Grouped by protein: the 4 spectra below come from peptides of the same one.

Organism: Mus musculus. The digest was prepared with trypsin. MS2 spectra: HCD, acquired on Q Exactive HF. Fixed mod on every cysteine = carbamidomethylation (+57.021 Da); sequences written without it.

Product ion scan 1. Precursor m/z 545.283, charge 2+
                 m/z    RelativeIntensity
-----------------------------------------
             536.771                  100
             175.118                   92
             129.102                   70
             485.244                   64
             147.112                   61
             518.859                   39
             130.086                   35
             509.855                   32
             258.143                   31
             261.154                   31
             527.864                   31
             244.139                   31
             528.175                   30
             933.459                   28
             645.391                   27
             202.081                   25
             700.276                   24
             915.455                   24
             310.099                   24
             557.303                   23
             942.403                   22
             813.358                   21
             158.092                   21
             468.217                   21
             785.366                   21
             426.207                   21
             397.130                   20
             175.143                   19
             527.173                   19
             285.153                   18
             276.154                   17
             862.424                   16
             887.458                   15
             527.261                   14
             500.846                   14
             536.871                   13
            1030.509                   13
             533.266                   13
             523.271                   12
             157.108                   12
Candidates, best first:
1. RASLEQTER - confident, 98%
Assigned peaks: 157.108: y1-H2O | 158.092: y1-NH3 | 175.118: y1 | 533.266: y4 | 536.771: prec-NH3²⁺ | 557.303: b5 | 862.424: y7 | 887.458: a8 | 915.455: b8 | 933.459: y8

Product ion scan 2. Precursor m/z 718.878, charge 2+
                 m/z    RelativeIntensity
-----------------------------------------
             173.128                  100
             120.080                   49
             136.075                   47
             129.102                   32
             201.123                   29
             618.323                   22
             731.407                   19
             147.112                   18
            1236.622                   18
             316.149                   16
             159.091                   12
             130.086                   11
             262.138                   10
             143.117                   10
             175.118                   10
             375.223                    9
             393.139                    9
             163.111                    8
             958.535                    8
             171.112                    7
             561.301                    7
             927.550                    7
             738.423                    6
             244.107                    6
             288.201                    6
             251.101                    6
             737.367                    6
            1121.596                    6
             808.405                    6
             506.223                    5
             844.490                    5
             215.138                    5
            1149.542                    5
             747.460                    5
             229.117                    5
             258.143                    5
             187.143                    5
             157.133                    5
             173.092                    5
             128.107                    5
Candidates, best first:
1. TVDYNIIGWLDK - probable, 90%
Assigned peaks: 129.102: y1-H2O | 130.086: y1-NH3 | 136.075: imm. Y | 143.117: internal-IG-CO | 147.112: y1 | 159.091: imm. W | 171.112: internal-IG | 173.128: a2 | 201.123: b2 | 229.117: internal-LD | 244.107: internal-GW | 262.138: y2 | 316.149: b3 | 375.223: y3 | 393.139: internal-DYN | 506.223: internal-DYNI | 561.301: y4 | 618.323: y5 | 731.407: y6 | 844.490: y7 | 958.535: y8 | 1121.596: y9 | 1236.622: y10

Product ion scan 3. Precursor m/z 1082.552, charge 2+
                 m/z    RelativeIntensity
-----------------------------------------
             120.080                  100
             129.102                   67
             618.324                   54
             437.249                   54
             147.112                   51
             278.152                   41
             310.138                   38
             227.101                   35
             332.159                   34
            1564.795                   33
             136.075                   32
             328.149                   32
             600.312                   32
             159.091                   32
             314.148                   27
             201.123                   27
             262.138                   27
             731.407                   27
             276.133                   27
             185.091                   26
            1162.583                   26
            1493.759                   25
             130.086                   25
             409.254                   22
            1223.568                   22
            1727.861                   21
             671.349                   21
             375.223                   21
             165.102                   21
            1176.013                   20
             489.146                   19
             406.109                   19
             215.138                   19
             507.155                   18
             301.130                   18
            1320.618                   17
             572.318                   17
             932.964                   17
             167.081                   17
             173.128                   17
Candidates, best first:
1. SLVHYAGTVDYNIIGWLDK - confident, 99%
Assigned peaks: 129.102: y1-H2O | 130.086: y1-NH3 | 136.075: imm. Y | 147.112: y1 | 159.091: imm. W | 173.128: a2 | 201.123: b2 | 262.138: y2 | 301.130: internal-HY | 375.223: y3 | 409.254: a4 | 437.249: b4 | 572.318: a5 | 600.312: b5 | 618.324: y5 | 671.349: b6 | 731.407: y6 | 932.964: y16²⁺ | 1320.618: b12 | 1493.759: y13 | 1564.795: y14 | 1727.861: y15

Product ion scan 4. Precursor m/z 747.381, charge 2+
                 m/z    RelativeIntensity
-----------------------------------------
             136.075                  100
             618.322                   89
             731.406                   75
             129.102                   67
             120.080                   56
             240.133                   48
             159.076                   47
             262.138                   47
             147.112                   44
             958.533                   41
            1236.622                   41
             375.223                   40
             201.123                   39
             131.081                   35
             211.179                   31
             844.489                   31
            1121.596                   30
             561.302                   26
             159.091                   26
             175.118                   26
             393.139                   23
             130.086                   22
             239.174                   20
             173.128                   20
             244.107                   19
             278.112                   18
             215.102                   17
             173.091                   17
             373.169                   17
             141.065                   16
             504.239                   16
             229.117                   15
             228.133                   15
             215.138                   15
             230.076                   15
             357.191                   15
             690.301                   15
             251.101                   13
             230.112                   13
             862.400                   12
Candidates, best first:
1. GTVDYNIIGWLDK - confident, 99%
Assigned peaks: 129.102: y1-H2O | 130.086: y1-NH3 | 131.081: a2 | 136.075: imm. Y | 141.065: b2-H2O | 147.112: y1 | 159.076: b2 | 159.091: imm. W | 173.128: internal-TV-CO | 201.123: internal-TV | 215.102: internal-VD | 228.133: internal-NI | 229.117: internal-LD | 240.133: b3-H2O | 244.107: internal-GW | 262.138: y2 | 278.112: internal-YN | 357.191: internal-IGW | 373.169: b4 | 375.223: y3 | 393.139: internal-DYN | 561.302: y4 | 618.322: y5 | 731.406: y6 | 844.489: y7 | 958.533: y8 | 1121.596: y9 | 1236.622: y10

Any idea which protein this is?
Myosin-4 (Myh4, Q5SX39).